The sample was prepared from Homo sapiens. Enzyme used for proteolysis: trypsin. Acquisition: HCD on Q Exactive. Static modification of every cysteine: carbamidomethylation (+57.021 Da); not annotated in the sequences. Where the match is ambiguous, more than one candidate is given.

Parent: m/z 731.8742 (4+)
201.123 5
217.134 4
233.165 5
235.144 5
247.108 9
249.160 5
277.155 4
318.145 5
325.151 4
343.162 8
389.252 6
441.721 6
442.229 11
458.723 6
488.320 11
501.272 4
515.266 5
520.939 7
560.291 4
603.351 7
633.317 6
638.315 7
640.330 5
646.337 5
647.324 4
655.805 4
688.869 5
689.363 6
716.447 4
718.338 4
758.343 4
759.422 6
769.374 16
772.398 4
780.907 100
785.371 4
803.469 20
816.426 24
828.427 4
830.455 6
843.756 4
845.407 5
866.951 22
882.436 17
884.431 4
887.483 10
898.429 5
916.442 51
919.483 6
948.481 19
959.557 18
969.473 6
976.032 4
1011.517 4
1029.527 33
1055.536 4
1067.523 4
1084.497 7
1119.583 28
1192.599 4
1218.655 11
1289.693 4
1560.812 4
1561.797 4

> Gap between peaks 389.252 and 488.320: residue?
The spacing comes out at 99.068. That corresponds to valine (V), residue mass 99.068.

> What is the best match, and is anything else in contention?
GPEKDIEFIYTAPSSAVCGVSLDVGGKK
Confidence: firm

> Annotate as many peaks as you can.
389.252 y4, 488.320 y5, 603.351 y6, 803.469 y8, 959.557 y10, 1119.583 y11, 560.291 y11(2+), 1218.655 y12, 1289.693 y13, 688.869 y14(2+), 1560.812 y16, 780.907 y16(2+), 520.939 y16(3+), 816.426 y17(2+), 866.951 y18(2+), 948.481 y19(2+), 640.330 b6, 769.374 b7, 916.442 b8, 458.723 b8(2+), 1029.527 b9, 515.266 b9(2+), 1192.599 b10, 647.324 b11(2+), 772.398 y16-NH3(2+), 898.429 b8-H2O, 1011.517 b9-H2O, 638.315 b11-H2O(2+), 845.407 b16-NH3(2+), 201.123 internal-SL, 249.160 internal-IY-CO, 277.155 internal-IY, 343.162 internal-APSS, 442.229 internal-PSSAV

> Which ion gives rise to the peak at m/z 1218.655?
The identity of the m/z 1218.655 peak is y12: the last 12 residues (VCGVSLDVGGKK), charge 1+.

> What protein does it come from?
Metalloproteinase inhibitor 2 (TIMP2, P16035), residues 81 to 108.

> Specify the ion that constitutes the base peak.
The peak at m/z 780.907 is the ion y16(2+), which here means the last 16 residues (PSSAVCGVSLDVGGKK), charge 2+.

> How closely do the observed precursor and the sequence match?
m/z (calc) = 731.8732; error = +1.4 ppm.